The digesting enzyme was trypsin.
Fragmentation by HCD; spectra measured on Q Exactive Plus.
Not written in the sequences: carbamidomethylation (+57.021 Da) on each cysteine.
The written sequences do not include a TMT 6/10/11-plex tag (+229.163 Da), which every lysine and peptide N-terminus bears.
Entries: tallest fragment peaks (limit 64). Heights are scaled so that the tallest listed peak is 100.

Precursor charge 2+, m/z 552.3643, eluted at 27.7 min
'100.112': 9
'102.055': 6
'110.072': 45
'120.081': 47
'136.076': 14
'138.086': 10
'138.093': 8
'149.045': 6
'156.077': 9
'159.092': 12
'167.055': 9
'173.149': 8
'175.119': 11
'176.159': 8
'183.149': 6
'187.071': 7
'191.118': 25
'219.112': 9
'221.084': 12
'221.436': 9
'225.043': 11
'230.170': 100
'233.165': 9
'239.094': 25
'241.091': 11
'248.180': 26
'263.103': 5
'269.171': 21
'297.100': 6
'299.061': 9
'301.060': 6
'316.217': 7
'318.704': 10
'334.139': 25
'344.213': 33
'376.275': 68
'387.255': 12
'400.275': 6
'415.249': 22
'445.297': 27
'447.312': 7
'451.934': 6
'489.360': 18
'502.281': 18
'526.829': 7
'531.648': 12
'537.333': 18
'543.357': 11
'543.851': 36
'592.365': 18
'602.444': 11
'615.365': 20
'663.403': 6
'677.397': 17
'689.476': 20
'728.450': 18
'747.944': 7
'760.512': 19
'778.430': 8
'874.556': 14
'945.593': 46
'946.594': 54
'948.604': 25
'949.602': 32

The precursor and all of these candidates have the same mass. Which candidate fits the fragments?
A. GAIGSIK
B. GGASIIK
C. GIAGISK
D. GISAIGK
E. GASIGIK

Choose B, GGASIIK.

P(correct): 0.95
Fragment annotation:
y1 376.275
y2 489.360
y3 602.444
y4 689.476
y5 760.512
b2 344.213
b3 415.249
b4 502.281
b5 615.365
b6 728.450
a2 316.217
a3 387.255
prec-H2O++ 543.357
prec-NH3++ 543.851
tag ion 230.170